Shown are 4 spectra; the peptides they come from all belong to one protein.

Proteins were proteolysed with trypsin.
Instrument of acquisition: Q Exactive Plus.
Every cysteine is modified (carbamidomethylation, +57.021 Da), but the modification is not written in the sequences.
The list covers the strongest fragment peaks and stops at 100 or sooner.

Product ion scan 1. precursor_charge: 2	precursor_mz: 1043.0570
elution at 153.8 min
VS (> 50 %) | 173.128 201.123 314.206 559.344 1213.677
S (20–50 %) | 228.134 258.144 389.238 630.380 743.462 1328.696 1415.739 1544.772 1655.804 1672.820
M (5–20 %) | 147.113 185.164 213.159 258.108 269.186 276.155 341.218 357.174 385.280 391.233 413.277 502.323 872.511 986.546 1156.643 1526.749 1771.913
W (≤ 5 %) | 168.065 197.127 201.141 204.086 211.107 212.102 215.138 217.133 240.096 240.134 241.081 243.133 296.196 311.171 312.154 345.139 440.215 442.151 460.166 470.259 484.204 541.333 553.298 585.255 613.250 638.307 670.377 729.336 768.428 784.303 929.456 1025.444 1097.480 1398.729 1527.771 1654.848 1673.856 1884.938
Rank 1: TVLVQESDGIGNELAGLIEK [near certain]
Interpreted peaks: 147.113: y1, 173.128: a2, 185.164: internal VL-CO, 201.123: b2, 213.159: internal VL, 215.138: internal EL-CO, 228.134: internal VQ, 240.096: internal QE-H2O, 243.133: internal EL, 258.108: internal QE, 258.144: y2-H2O, 276.155: y2, 296.196: b3-H2O, 314.206: b3, 341.218: internal LVQ, 345.139: internal QES, 357.174: internal VQE, 385.280: a4, 389.238: y3, 413.277: b4, 460.166: internal QESD, 470.259: internal LVQE, 502.323: y4, 541.333: b5, 559.344: y5, 630.380: y6, 670.377: b6, 743.462: y7, 872.511: y8, 929.456: b9, 986.546: y9, 1156.643: y11, 1213.677: y12, 1328.696: y13, 1398.729: y14-NH3, 1415.739: y14, 1526.749: b15, 1527.771: y15-NH3, 1544.772: y15, 1654.848: y16-H2O, 1655.804: y16-NH3, 1672.820: y16, 1771.913: y17

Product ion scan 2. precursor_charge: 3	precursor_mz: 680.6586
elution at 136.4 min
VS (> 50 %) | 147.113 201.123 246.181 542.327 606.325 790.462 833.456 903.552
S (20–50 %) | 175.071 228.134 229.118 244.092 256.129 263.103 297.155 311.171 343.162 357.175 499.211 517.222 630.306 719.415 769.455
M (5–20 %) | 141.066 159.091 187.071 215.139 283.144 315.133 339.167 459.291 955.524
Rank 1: SSVQDIFDEGENIM(ox)NVVK [near certain]
Interpreted peaks: 147.113: y1, 175.071: b2, 187.071: internal EG, 201.123: internal DI-CO, 228.134: internal VQ, 229.118: internal DI, 244.092: internal QD, 246.181: y2, 256.129: b3-H2O, 263.103: internal FD, 343.162: internal VQD, 357.175: internal QDI, 459.291: y4, 499.211: b5-H2O, 517.222: b5, 542.327: y5-CH4SO, 606.325: y5, 630.306: b6, 719.415: y6, 769.455: y7-CH4SO, 833.456: y7, 955.524: y9-CH4SO

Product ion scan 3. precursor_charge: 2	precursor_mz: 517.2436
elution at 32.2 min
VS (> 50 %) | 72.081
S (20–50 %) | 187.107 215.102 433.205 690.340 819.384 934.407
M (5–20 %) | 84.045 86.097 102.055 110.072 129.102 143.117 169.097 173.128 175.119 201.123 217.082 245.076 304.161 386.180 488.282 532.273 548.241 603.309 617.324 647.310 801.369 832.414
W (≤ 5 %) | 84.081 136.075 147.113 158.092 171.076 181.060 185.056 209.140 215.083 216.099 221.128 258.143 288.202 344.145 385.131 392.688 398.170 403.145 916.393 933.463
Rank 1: VDESAVEER [near certain]
Interpreted peaks: 72.081: imm. V, 84.045: imm. E-H2O, 102.055: imm. E, 158.092: y1-NH3, 175.119: y1, 187.107: a2, 215.102: b2, 217.082: internal ES, 245.076: internal DE, 258.143: internal SAV, 304.161: y2, 344.145: b3, 403.145: internal DESA, 433.205: y3, 532.273: y4, 603.309: y5, 690.340: y6, 801.369: y7-H2O, 819.384: y7, 916.393: y8-H2O, 934.407: y8

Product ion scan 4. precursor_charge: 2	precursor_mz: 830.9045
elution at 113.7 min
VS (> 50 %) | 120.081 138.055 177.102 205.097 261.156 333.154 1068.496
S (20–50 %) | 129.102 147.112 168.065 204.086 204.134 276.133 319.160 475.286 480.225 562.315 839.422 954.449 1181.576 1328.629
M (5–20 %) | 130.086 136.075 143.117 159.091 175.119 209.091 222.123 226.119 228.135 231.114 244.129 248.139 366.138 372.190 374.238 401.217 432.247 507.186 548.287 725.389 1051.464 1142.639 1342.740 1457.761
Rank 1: GFQFLNDNYSTINK [near certain]
Interpreted peaks: 120.081: imm. F, 129.102: y1-H2O, 130.086: y1-NH3, 136.075: imm. Y, 147.112: y1, 177.102: a2, 205.097: b2, 228.135: internal LN, 244.129: y2-NH3, 248.139: internal FQ-CO, 261.156: y2, 276.133: internal FQ, 333.154: b3, 374.238: y3, 475.286: y4, 480.225: b4, 562.315: y5, 725.389: y6, 839.422: y7, 954.449: y8, 1051.464: y9-NH3, 1068.496: y9, 1181.576: y10, 1328.629: y11

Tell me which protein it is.
Merozoite surface protein 9, putative (PBANKA_1443300, A0A509B0Y3).

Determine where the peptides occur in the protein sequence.
GFQFLNDNYSTINK (162-175), SSVQDIFDEGENIMNVVK (224-241), TVLVQESDGIGNELAGLIEK (242-261), VDESAVEER (528-536).

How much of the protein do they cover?
61 of the 618 residues, or 10%.